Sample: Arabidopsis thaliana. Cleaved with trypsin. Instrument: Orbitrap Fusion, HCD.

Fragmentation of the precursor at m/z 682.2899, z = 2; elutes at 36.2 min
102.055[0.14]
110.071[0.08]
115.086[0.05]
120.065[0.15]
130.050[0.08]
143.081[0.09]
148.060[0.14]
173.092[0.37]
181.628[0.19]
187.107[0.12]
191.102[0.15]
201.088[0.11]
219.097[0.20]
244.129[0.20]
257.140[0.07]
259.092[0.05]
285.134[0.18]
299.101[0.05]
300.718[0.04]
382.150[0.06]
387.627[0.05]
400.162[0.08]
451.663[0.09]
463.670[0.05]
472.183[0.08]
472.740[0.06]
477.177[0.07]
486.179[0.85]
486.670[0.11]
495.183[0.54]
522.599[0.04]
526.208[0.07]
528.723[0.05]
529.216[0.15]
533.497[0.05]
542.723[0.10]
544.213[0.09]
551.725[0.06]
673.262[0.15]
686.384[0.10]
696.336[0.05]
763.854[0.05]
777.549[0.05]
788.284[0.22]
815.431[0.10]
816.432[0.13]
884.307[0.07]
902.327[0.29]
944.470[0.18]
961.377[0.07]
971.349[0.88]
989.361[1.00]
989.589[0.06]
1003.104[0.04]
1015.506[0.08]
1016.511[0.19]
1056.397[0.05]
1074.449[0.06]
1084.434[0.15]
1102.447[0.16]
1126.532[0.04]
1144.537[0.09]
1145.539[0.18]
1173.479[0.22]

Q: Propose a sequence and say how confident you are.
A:
* HFDGSEDNSLAAT - 99%

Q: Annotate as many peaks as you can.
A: 989.361 -> b9 | 971.349 -> b9-H2O | 486.179 -> b9-H2O(2+) | 495.183 -> b9(2+) | 173.092 -> y2-H2O | 902.327 -> b8 | 788.284 -> b7 | 1173.479 -> b11 | 244.129 -> y3-H2O | 285.134 -> b2 | 1102.447 -> b10 | 1084.434 -> b10-H2O | 120.065 -> y1 | 191.102 -> y2 | 673.262 -> b6 | 102.055 -> y1-H2O | 486.670 -> b9-NH3(2+) | 542.723 -> b10-H2O(2+) | 544.213 -> b5 | 451.663 -> b8(2+) | 143.081 -> internal-AA | 400.162 -> b3 | 110.071 -> immonium H | 526.208 -> b5-H2O | 257.140 -> a2 | 551.725 -> b10(2+) | 382.150 -> b3-H2O | 1074.449 -> a10 | 115.086 -> internal-AA-CO

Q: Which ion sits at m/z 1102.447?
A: The peak at m/z 1102.447 is b10: the first 10 residues (HFDGSEDNSL), charge 1+.

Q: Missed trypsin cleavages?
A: Missed sites: 0.

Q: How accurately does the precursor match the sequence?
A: That is an error of -2.6 ppm, since the calculated m/z is 682.2917.